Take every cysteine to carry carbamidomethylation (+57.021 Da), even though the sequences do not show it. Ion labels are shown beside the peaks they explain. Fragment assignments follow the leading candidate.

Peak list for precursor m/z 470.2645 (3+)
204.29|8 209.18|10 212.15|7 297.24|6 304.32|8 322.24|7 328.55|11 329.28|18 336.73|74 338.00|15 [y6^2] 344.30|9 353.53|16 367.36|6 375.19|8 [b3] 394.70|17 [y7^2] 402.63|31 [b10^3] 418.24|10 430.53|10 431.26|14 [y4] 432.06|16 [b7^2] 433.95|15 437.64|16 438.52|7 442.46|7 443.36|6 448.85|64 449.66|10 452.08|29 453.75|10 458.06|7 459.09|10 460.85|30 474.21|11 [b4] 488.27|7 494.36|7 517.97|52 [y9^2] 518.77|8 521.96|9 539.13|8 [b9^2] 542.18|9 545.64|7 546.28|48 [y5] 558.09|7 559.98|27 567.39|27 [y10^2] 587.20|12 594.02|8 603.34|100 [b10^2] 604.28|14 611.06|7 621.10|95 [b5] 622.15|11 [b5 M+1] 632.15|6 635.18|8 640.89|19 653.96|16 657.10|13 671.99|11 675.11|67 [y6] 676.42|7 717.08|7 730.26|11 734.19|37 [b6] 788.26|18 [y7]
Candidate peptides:
- M[Oxidation]KVVFLEDVKGK, highly likely, 90%
PTMs: oxidation on M1
Molecular formula: C64H109N15O18S
Monoisotopic mass: 1407.7796 Da
Precursor mass error: -5.6 ppm
Explained intensity: 48%
Backbone bonds with an ion: 9 of 11
Species: Trichococcus patagoniensis
Neutral mass: 1407.772 Da
Order not fixed by the main ion series: M1-K2, G11-K12

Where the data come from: Species of origin: Trichococcus patagoniensis. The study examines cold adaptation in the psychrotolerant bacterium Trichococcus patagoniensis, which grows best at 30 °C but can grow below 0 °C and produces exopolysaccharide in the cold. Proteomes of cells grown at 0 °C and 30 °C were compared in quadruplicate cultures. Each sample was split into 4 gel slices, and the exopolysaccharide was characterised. Proteolysis was carried out with trypsin. Spectra were recorded on LTQ Orbitrap using CID fragmentation. Fragment tolerance: 0.5 m/z.